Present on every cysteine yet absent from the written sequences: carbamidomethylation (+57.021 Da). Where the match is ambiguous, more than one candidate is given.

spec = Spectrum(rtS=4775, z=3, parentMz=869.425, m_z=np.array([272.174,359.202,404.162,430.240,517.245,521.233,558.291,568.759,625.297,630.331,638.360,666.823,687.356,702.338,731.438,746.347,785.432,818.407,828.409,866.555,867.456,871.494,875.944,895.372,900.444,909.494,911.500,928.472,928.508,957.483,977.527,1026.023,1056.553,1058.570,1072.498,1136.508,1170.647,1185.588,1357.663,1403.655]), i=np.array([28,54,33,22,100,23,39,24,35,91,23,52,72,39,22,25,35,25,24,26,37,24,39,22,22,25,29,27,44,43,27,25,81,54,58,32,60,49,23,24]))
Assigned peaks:
272.174,y2
359.202,y3
430.240,y4
558.291,y5
785.432,y8
895.372,b7
900.444,y9
957.483,y10
1072.498,y11
1136.508,b9
1185.588,y12
1357.663,y14
1403.655,b12-H2O
Putative peptide: FWDMDTVQLLTAIDGDGGLQASPR
Match confidence: confident, 99%
PTMs: none
Theoretical neutral mass: 2605.2483 Da
Bond coverage: 12 of 23
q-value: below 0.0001
Order not shown by the fragments: F1-V7, Q8-L9, T11-A12, G17-L19, P23-R24

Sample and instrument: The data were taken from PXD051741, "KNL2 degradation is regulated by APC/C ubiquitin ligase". This one is from Arabidopsis thaliana. Sample details: extract: IgG bead affinity purification, in-gel tryptic digest. enzyme=trypsin. Spectra from maXis.